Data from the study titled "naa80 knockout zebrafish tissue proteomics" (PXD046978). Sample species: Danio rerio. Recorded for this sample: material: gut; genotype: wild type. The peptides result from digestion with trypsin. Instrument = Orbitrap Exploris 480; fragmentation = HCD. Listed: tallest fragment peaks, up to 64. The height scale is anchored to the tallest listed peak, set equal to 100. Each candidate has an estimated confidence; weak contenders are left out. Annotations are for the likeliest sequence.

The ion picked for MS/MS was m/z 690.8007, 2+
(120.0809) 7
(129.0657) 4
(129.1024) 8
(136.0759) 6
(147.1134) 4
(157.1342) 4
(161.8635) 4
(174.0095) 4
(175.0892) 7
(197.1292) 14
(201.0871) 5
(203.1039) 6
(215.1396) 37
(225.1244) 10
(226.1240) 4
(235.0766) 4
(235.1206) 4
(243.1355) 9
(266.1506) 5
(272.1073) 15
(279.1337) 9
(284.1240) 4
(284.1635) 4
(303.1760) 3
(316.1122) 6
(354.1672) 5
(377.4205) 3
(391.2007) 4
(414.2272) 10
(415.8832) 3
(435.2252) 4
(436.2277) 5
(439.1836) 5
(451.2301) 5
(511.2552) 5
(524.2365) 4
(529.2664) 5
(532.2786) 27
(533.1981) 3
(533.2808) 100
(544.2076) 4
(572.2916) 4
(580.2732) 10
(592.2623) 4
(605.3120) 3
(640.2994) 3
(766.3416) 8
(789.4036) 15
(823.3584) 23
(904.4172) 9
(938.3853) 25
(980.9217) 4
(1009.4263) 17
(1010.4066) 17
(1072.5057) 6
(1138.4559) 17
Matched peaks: 451.2301: y3 +REF, 580.2732: y4 +E, 766.3416: y6 +GE, 823.3584: y7 +G, 938.3853: y8 +D, 1009.4263: y9 +A, 1138.4559: y10 +E, 243.1355: b2 +EI, 225.1244: b2-H2O, 354.1672: b3-H2O, 215.1396: a2, 316.1122: EAD internal, 120.0809: Imm-F
Peptide call: EIEADGGEEREF
How sure: 99%
Formula: C57H85N15O25; Share of listed intensity explained: 33%; Bonds covered: 7 of 11; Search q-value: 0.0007; From protein: Eukaryotic translation initiation factor 2 subunit 2 (eif2s2, Q6NY78); Position in protein: 43-54; Neutral mass: 1379.587 Da; Specificity: one end was not made by the enzyme; Order taken from the database: E1-I2, G7-E8, R10-F12